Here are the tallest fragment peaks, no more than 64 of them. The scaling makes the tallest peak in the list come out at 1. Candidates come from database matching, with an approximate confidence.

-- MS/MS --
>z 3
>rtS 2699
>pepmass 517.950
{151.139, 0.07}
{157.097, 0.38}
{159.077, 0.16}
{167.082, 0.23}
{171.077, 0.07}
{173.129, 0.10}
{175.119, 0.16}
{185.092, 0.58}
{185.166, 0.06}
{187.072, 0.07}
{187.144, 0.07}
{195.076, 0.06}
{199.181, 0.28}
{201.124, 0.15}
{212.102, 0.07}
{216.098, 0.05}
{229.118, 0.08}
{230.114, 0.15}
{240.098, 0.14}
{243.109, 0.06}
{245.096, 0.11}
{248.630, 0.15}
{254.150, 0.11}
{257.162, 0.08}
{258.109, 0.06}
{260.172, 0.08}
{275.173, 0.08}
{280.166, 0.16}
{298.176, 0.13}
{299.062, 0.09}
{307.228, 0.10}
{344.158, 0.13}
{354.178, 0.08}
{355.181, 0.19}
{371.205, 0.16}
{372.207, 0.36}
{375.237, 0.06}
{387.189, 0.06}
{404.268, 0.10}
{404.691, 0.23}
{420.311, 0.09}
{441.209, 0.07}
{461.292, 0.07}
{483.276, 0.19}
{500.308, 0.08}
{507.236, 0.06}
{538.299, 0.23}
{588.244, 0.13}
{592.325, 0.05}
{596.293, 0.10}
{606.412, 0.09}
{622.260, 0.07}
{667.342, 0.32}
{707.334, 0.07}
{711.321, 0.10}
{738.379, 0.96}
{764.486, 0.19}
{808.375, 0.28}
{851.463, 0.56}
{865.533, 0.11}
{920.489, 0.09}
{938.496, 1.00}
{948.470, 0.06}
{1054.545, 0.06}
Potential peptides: {"TQNPM(+15.99)VTGTSVLGVK(+4.03)": 0.90}
PTMs: oxidation on M5 and a SILAC label on K15 | Formula: C65H110[2H]4N18O23S | Share of listed intensity explained: 11% | Backbone bonds with an ion: 10 of 14 | Taxon: Homo sapiens
Ions assigned: y(8) 764.486 | b(2) 230.114 | b(3) 344.158 | b(5) 588.244 | y(9) 865.533 | y(3) 307.228 | y(4) 420.311 | y(6) 606.412 | y(1) 151.139 | b(2)-H2O 212.102 | b(4) 441.209

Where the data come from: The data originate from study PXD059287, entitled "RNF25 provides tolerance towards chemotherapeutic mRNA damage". Species of origin: Homo sapiens. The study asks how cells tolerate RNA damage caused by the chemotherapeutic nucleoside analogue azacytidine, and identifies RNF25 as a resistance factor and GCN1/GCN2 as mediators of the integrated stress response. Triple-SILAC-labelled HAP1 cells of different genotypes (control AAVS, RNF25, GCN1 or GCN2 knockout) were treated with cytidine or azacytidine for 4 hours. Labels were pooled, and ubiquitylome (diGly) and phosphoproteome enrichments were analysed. Experimental condition: strain: HAP1; material: cells; dose: 5 µM; time: 4 hours; extract: diGly (ubiquitin remnant) peptide enrichment. Digested with trypsin. Run on Q Exactive Plus, fragmented with HCD.